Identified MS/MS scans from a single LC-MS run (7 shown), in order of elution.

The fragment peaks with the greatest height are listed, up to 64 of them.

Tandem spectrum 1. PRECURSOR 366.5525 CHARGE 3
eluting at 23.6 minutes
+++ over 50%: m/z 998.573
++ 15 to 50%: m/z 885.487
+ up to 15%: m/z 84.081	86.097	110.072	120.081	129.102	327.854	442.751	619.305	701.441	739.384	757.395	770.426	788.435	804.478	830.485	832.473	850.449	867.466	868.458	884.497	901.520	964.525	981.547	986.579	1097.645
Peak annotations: {"701.441": "y5", "830.485": "y6 +E", "901.520": "y7 +A", "998.573": "y8 +P", "884.497": "y7-17", "442.751": "y7-17(2+)", "981.547": "y8-17", "1097.645": "p", "739.384": "internal PAERRE", "84.081": "K-17 immonium", "86.097": "L/I immonium"}
Best match: VPAERREKL
Match probability: 0.99
Other candidates: none
Share of listed intensity explained: 71%; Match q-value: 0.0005

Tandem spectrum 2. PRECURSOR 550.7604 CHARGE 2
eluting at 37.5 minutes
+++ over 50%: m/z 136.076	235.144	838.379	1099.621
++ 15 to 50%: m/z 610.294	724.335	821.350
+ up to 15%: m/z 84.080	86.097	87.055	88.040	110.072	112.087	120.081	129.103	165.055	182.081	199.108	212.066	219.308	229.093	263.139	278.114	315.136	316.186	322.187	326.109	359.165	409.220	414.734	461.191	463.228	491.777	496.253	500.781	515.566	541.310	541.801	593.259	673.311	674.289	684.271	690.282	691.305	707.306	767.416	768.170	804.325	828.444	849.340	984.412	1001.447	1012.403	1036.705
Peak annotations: {"322.187": "y2 +RF", "409.220": "y3 +S", "496.253": "y4 +S", "610.294": "y5 +N", "724.335": "y6 +N", "838.379": "y7 +N", "1001.447": "y8 +Y", "263.139": "b2 +VY", "707.306": "y6-17", "821.350": "y7-17", "984.412": "y8-17", "674.289": "b6-18", "235.144": "a2", "229.093": "internal NN", "278.114": "internal YN", "87.055": "N immonium", "112.087": "R-17 immonium", "120.081": "F immonium", "136.076": "Y immonium"}
Best match: VYNNNSSRF
Match probability: 0.99
Other candidates: none
Share of listed intensity explained: 68%; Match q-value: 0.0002

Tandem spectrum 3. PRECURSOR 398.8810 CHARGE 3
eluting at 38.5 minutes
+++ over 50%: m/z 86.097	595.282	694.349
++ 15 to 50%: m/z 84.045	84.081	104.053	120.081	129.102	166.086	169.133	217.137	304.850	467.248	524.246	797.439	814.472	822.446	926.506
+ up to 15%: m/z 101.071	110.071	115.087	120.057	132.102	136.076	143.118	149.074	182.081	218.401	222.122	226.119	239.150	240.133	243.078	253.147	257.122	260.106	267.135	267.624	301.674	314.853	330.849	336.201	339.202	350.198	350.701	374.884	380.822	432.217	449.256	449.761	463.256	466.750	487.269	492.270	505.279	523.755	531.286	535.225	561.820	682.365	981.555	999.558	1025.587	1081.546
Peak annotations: {"182.081": "y1 +Y", "524.246": "y4 +GER", "595.282": "y5 +A", "694.349": "y6 +V", "822.446": "y7 +K", "1081.546": "y9 +MQ", "336.201": "b6(2+)", "466.750": "y8-18(2+)", "217.137": "a2", "260.106": "internal MQ", "487.269": "internal MQKV", "84.045": "E-18 immonium", "84.081": "K-17 immonium", "86.097": "L/I immonium", "101.071": "Q immonium", "104.053": "M immonium", "136.076": "Y immonium"}
Best match: IMQKVAGERY
Match probability: 0.99
Other candidates: none
Share of listed intensity explained: 50%; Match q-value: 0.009

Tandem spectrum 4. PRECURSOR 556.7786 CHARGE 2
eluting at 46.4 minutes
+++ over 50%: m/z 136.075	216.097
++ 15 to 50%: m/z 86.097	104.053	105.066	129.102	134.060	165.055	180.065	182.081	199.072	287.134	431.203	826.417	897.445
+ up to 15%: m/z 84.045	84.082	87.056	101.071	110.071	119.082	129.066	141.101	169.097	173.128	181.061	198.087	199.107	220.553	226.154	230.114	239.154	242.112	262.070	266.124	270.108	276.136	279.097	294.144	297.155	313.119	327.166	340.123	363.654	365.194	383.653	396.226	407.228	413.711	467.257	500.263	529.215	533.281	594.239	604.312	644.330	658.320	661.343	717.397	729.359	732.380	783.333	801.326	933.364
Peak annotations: {"294.144": "y2 +QF", "431.203": "y3 +H", "658.320": "y5 +QV", "729.359": "y6 +A", "826.417": "y7 +P", "413.711": "y7(2+)", "897.445": "y8 +A", "216.097": "b2 +SQ", "287.134": "b3 +A", "276.136": "y2-18", "198.087": "b2-18", "199.072": "b2-17", "270.108": "b3-17", "297.155": "internal QAP", "365.194": "internal QVH", "396.226": "internal PAQV", "533.281": "internal PAQVH", "661.343": "internal PAQVHQ", "84.045": "Q-17 immonium", "101.071": "Q immonium", "110.071": "H immonium"}
Best match: SQAPAQVHQF
Match probability: 0.99
Other candidates: none
Share of listed intensity explained: 41%; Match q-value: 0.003

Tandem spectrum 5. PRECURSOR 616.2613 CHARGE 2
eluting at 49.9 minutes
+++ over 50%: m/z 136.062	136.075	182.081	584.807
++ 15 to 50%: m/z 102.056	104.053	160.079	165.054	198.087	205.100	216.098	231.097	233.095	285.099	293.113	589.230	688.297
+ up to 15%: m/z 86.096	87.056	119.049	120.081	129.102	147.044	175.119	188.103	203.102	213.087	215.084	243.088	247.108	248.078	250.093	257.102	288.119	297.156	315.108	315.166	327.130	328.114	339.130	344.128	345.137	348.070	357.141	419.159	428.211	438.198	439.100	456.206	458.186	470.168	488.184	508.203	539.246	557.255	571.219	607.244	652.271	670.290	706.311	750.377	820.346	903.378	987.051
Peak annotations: {"182.081": "y1 +Y", "233.095": "b2 +MT", "419.159": "b4 +EG", "607.244": "b6 +ST", "706.311": "b7 +V", "820.346": "b8 +N", "293.113": "y2-18", "508.203": "y4-18", "215.084": "b2-18", "344.128": "b3-18", "488.184": "b5-18", "589.230": "b6-18", "688.297": "b7-18", "903.378": "b9-18", "205.100": "a2", "288.119": "internal TEG", "297.156": "internal TVN-18", "315.166": "internal TVN", "87.056": "N immonium", "102.056": "E immonium", "104.053": "M immonium", "136.075": "Y immonium"}
Best match: MTEGSTVNTEY
Match probability: 0.99
Other candidates: none
Share of listed intensity explained: 43%; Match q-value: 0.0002

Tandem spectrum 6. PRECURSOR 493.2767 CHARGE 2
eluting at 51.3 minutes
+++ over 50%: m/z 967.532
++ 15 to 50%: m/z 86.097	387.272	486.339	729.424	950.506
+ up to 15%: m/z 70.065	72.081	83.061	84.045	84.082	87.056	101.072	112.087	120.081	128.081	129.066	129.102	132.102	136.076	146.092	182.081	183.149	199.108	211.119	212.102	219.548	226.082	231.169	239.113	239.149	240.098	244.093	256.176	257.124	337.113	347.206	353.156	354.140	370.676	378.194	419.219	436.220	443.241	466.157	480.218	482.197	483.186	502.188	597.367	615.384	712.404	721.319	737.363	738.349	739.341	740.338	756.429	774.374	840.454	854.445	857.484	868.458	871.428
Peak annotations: {"132.102": "y1 +L", "231.169": "y2 +V", "387.272": "y3 +R", "486.339": "y4 +V", "615.384": "y5 +E", "729.424": "y6 +N", "857.484": "y7 +Q", "257.124": "b2 +QQ", "378.194": "b6(2+)", "854.445": "b7 +V", "597.367": "y5-18", "712.404": "y6-17", "840.454": "y7-17", "239.113": "b2-18", "240.098": "b2-17", "353.156": "b3-18", "354.140": "b3-17", "482.197": "b4-18", "483.186": "b4-17", "737.363": "b6-18", "738.349": "b6-17", "419.219": "b7-17(2+)", "101.072": "a1", "226.082": "internal NE-18", "244.093": "internal NE", "256.176": "internal VR", "72.081": "V immonium", "84.045": "E-18 immonium", "86.097": "L/I immonium", "87.056": "N immonium", "112.087": "R-17 immonium"}
Best match: QQNEVRVL
Match probability: 0.99
Other candidates: none
Share of listed intensity explained: 53%; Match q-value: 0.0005

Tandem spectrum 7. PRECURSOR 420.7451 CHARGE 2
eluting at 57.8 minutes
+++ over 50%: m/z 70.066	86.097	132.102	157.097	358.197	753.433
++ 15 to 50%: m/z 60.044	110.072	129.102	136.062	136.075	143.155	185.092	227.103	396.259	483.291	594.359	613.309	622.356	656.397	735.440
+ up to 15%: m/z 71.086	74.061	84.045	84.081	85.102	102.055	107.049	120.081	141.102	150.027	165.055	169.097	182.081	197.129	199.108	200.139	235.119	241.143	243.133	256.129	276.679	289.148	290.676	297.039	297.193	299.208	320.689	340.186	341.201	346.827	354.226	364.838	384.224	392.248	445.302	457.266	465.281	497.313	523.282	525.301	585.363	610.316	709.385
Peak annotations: {"132.102": "y1 +L", "358.197": "y3 +PE", "457.266": "y4 +V", "585.363": "y5 +K", "656.397": "y6 +A", "185.092": "b2 +SP", "256.129": "b3 +A", "384.224": "b4 +K", "483.291": "b5 +V", "290.676": "b6(2+) +P", "709.385": "b7 +E", "243.133": "y2-18", "340.186": "y3-18", "735.440": "y7-18", "465.281": "b5-18", "60.044": "a1", "157.097": "a2", "141.102": "internal PA-28", "169.097": "internal PA", "197.129": "internal VP", "199.108": "internal PE-28", "200.139": "internal AK", "227.103": "internal PE", "297.193": "internal PAK", "299.208": "internal AKV", "396.259": "internal PAKV", "622.356": "internal PAKVPE", "70.066": "P immonium", "84.045": "E-18 immonium", "84.081": "K-17 immonium", "86.097": "L/I immonium", "102.055": "E immonium"}
Best match: SPAKVPEL
Match probability: 0.99
Other candidates: none
Share of listed intensity explained: 65%; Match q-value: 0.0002

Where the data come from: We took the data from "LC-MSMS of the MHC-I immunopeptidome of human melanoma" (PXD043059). Organism(s): Homo sapiens. The analysis was done without digesting the sample with a protease. The data come from orbitrap.